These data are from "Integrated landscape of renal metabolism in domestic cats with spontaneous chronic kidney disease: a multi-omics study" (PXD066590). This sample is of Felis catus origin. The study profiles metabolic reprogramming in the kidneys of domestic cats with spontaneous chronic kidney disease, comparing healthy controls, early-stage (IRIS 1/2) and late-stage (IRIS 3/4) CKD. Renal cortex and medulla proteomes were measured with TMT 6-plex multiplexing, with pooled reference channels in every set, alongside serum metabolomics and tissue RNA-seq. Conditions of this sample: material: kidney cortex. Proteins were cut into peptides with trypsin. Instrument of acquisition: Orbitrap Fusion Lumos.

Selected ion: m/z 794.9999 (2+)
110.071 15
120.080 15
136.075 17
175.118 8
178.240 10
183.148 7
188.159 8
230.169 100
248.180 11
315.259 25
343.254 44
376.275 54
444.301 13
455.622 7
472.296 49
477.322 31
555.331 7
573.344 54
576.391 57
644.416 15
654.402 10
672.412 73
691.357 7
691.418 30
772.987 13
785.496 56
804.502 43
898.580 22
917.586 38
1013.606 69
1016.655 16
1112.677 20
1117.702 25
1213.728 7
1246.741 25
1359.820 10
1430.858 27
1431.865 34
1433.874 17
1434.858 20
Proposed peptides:
* (+229.16)-LETVILDVTK(+229.16) (confidence 0.99)
Explained intensity: 79%; Observed mass: 1587.985 Da
Peak annotations:
mz,ion
376.275,y(1)
477.322,y(2)
576.391,y(3)
691.418,y(4)
804.502,y(5)
917.586,y(6)
1016.655,y(7)
1117.702,y(8)
1246.741,y(9)
343.254,b(1)
472.296,b(2)
573.344,b(3)
672.412,b(4)
785.496,b(5)
898.580,b(6)
1013.606,b(7)
1112.677,b(8)
1213.728,b(9)
555.331,b(3)-H2O
654.402,b(4)-H2O
315.259,a(1)
444.301,a(2)
644.416,a(4)
230.169,cleaved tag